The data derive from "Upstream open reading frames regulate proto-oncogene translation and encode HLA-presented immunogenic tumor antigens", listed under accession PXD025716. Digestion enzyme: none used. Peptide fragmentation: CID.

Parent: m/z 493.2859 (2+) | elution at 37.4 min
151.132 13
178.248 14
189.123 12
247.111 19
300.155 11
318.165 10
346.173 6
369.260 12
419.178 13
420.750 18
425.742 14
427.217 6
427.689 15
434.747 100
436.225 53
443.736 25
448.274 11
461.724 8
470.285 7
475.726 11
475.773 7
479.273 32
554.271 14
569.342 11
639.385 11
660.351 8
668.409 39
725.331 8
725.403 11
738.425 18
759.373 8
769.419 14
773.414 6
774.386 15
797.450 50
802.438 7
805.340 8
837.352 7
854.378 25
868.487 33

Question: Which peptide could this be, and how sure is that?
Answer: VLREAVEAV, near certain

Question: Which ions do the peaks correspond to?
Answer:
434.747  b8²⁺
797.450  b7
668.409  b6
868.487  b8
425.742  b8-H2O²⁺
189.123  y2
369.260  b3
300.155  y3-H2O
569.342  b5
318.165  y3
773.414  y7